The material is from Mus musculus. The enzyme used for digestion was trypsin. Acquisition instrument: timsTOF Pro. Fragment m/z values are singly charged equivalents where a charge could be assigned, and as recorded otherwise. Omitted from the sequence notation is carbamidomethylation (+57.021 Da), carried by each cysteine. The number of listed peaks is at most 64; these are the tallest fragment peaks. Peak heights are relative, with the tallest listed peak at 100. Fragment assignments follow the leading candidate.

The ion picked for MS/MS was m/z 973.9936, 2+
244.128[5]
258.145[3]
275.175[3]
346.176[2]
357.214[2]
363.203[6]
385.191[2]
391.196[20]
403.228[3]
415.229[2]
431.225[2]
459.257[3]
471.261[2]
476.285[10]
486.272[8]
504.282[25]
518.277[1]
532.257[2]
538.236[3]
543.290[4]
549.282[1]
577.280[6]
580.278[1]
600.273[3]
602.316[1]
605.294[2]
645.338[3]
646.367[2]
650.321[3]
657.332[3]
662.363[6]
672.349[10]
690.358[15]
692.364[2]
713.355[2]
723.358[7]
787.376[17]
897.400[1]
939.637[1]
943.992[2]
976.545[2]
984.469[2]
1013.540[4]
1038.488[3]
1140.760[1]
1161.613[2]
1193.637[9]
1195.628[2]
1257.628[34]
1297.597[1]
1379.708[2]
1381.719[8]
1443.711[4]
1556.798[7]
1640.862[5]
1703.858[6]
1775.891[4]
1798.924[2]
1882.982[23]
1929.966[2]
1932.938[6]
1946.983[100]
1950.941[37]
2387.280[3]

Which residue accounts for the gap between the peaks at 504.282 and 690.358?
Spacing 186.076 -> tryptophan (W), residue mass 186.079.

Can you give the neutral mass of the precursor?
Applying (m/z − 1.00728) × 2 yields 1945.973 Da.

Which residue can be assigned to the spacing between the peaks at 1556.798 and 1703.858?
They sit 147.060 apart, and that matches phenylalanine (F) (residue mass 147.068).

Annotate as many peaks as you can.
1946.983: precursor
1257.628: y10
504.282: b5
391.196: b4
787.376: y6
690.358: b6
672.349: b6-H2O
476.285: a5
1193.637: y10-CH4SO
486.272: b5-H2O
1556.798: y12
363.203: a4
1703.858: y13
662.363: a6
244.128: b3
1443.711: y11
1013.540: y8
650.321: y5
258.145: y2-NH3
275.175: y2
471.261: int PM(ox)LI
1379.708: y11-CH4SO
713.355: y11-H2O^2
518.277: int AFIW

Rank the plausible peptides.
TAAFIWPM(ox)LIHIM(ox)DQK
ID confidence: 99%

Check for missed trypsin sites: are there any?
Count: 0.

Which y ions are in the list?
y2, y5, y6, y8, y10, y11, y12 and y13.